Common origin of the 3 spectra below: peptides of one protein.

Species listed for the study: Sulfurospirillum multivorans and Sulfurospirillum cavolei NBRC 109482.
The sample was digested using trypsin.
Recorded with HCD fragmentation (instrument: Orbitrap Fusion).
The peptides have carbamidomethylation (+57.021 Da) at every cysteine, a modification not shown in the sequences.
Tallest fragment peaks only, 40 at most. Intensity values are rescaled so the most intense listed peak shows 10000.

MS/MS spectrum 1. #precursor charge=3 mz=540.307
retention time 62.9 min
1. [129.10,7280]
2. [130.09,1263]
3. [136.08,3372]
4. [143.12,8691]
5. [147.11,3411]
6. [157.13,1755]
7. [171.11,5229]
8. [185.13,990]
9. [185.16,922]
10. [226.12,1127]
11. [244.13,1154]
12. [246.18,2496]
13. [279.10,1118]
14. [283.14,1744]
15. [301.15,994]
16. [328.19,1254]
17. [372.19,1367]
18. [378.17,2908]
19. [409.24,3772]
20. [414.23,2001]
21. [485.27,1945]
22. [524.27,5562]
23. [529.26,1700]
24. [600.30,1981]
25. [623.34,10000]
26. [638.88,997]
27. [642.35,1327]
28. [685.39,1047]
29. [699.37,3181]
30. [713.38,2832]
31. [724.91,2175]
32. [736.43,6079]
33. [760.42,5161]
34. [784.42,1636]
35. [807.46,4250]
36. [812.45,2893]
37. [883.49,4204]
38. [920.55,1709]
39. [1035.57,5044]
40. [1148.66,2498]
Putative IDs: {"VAGDKIDLAIVDYVK": "near certain, 99%"}
Ion assignments: 129.10 is y1-H2O; 130.09 is y1-NH3; 136.08 is Y immonium; 143.12 is a2; 147.11 is y1; 157.13 is int. LA-CO; 171.11 is b2; 185.13 is int. LA; 244.13 is int. DK; 246.18 is y2; 279.10 is int. DY; 301.15 is int. GDK; 328.19 is int. IVD; 372.19 is int. AGDK; 378.17 is int. VDY; 409.24 is y3; 414.23 is int. GDKI; 524.27 is y4; 623.34 is y5; 638.88 is y11^2; 699.37 is b7; 724.91 is y13^2; 736.43 is y6; 760.42 is y14^2; 807.46 is y7; 812.45 is b8; 883.49 is b9; 920.55 is y8; 1035.57 is y9; 1148.66 is y10

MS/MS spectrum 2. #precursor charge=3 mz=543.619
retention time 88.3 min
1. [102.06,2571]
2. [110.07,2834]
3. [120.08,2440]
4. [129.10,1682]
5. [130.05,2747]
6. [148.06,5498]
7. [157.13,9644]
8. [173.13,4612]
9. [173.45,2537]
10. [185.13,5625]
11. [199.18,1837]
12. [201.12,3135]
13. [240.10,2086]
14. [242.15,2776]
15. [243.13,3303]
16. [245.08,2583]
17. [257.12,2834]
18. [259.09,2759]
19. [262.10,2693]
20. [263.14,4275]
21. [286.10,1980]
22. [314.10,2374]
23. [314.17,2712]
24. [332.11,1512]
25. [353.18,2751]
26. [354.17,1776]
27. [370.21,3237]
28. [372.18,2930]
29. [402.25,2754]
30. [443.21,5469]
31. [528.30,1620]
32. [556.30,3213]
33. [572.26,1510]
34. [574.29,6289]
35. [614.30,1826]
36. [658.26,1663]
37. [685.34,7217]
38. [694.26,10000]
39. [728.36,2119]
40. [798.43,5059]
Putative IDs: {"ALEEIELLQQLSNE": "near certain, 99%"}
Ion assignments: 102.06 is E immonium; 130.05 is y1-H2O; 148.06 is y1; 157.13 is a2; 173.13 is int. LS-CO; 185.13 is b2; 201.12 is int. LS; 242.15 is int. LQ; 243.13 is int. LE; 245.08 is y2-NH3; 257.12 is int. QQ; 259.09 is int. EE; 262.10 is y2; 314.17 is b3; 332.11 is y3-NH3; 354.17 is int. LEE-H2O; 370.21 is int. LQQ; 372.18 is int. LEE; 443.21 is b4; 528.30 is a5; 556.30 is b5; 685.34 is b6; 798.43 is b7

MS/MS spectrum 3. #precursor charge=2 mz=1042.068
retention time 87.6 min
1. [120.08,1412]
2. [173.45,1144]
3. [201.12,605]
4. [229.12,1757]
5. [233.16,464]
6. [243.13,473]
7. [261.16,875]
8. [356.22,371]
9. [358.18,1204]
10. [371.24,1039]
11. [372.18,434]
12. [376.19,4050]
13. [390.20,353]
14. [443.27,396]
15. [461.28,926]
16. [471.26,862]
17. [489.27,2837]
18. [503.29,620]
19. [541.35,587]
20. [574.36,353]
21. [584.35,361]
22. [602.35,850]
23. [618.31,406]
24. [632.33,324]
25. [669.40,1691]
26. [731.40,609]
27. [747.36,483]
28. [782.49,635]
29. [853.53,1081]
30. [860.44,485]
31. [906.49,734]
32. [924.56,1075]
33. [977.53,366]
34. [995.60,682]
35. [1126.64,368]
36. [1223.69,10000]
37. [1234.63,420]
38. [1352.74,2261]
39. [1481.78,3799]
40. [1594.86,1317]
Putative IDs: {"EVFLIEEPMAAAIGAGLPVR": "near certain, 99%"}
Ion assignments: 120.08 is F immonium; 201.12 is a2; 229.12 is b2; 233.16 is int. FL-CO; 243.13 is int. IE; 261.16 is int. FL; 356.22 is int. LIE; 358.18 is b3-H2O; 371.24 is y3; 372.18 is int. IEE; 376.19 is b3; 461.28 is a4; 471.26 is b4-H2O; 489.27 is b4; 503.29 is int. FLIE; 541.35 is y5; 574.36 is a5; 584.35 is b5-H2O; 602.35 is b5; 669.40 is y7; 731.40 is b6; 782.49 is y8; 853.53 is y9; 860.44 is b7; 924.56 is y10; 995.60 is y11; 1126.64 is y12; 1223.69 is y13; 1352.74 is y14; 1481.78 is y15; 1594.86 is y16

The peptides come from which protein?
Cell shape-determining protein MreB (mreB1, A0AA86DYD0, Sulfurospirillum multivorans).

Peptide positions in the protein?
EVFLIEEPMAAAIGAGLPVR (136-155), VAGDKIDLAIVDYVK (188-202), ALEEIELLQQLSNE (331-344).

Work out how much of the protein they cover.
They cover 14% of the protein, 49 of its 344 residues.